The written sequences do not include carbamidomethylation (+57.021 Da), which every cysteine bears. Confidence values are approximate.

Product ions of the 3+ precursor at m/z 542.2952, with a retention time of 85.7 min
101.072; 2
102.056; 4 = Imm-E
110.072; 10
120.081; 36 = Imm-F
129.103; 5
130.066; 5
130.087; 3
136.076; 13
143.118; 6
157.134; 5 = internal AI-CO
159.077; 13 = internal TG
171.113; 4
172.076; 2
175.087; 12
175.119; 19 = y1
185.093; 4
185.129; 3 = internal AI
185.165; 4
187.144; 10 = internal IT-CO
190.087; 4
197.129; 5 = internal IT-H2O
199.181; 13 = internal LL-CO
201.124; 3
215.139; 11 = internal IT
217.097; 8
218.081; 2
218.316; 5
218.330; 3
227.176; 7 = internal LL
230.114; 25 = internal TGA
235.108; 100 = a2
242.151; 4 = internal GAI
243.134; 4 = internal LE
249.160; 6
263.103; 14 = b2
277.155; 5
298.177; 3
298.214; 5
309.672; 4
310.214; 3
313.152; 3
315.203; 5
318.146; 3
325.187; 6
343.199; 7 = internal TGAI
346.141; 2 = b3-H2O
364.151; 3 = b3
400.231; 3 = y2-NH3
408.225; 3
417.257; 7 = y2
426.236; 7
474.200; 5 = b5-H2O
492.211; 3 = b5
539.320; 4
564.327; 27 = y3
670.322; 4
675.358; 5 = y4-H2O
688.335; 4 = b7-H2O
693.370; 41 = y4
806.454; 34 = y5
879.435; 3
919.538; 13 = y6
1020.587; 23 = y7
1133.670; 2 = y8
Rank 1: DFTGAITLLEFK(gg)R
Assignment confidence: high
PTMs: a diglycine remnant of ubiquitin on K12; Chemical formula: C74H117N19O22; Calculated mass: 1623.8621 Da; Taxon: Homo sapiens; Observed mass: 1623.864 Da; Order not shown by the fragments: D1-F2, G4-A5

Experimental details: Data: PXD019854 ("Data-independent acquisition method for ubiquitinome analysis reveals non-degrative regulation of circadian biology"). Sample species: Homo sapiens. Sample details: strain: U2OS; material: cells; treatment: MG132 (proteasome inhibitor); dose: 10 µM; time: 4 h; medium: DMEM with 10% fetal bovine serum; extract: diGly (K-ε-GG) antibody enrichment; fraction: pool P2. Protease used: trypsin. MS/MS on Q Exactive, fragmentation by HCD.